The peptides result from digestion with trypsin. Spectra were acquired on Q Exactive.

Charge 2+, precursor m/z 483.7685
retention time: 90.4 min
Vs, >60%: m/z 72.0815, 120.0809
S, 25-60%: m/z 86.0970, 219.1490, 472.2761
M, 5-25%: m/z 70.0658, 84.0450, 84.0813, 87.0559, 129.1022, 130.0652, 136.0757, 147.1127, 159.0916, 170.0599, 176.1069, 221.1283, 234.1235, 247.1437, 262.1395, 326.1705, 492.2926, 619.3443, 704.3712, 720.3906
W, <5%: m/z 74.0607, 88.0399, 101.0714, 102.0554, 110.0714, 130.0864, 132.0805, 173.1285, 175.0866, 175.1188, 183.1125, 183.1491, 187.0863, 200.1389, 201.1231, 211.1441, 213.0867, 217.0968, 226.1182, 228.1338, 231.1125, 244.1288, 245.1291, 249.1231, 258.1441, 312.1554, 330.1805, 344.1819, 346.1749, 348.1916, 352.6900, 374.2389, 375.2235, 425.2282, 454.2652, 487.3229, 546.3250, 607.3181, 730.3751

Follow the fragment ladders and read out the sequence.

The precursor m/z of 483.7685 at charge 2+ translates to a neutral mass of 965.522 Da.

y series from the C-terminal end, starting value H2O + H+ (19.018):
y1 147.1127: +128.0949 = K
y2 262.1395: +115.0268 = D
y3 375.2235: +113.0840 = L/I
y4 472.2761: +97.0526 = P
y5 619.3443: +147.0682 = F
y6 720.3906: +101.0463 = T
From the final y ion to the full peptide (MH+): 246.14 = a gap (could be F + V, in either order)

b series, N-terminal end first, starting from the mass of a proton (1.007):
b2 247.1437: +246.1364 = a gap (could be F + V, in either order)
b3 348.1916: +101.0479 = T

Partial sequence: (246.1364 Da)TFPLDK. I and L are not distinguished.

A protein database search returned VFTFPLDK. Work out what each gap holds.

The gap of 246.1364 is VF, calculated 246.137.
Total: 965.522 Da calculated, 965.522 Da from the precursor.

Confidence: almost certain, 99%
Fragment matches: 147.1127 [y1+ +K] | 262.1395 [y2+ +D] | 375.2235 [y3+ +L] | 472.2761 [y4+ +P] | 619.3443 [y5+ +F] | 720.3906 [y6+ +T] | 247.1437 [b2+ +VF] | 348.1916 [b3+ +T] | 129.1022 [y1-H2O+] | 130.0864 [y1-NH3+] | 244.1288 [y2-H2O+] | 454.2652 [y4-H2O+] | 425.2282 [y7-H2O++] | 330.1805 [b3-H2O+] | 219.1490 [a2+] | 183.1491 [PL-CO internal] | 211.1441 [PL internal] | 221.1283 [FT-CO internal] | 231.1125 [FT-H2O internal] | 245.1291 [FP internal] | 249.1231 [FT internal] | 326.1705 [PLD internal] | 346.1749 [TFP internal] | 70.0658 [Imm-P] | 72.0815 [Imm-V] | 74.0607 [Imm-T] | 84.0813 [Imm-K-NH3] | 86.0970 [Imm-L/I] | 88.0399 [Imm-D] | 120.0809 [Imm-F]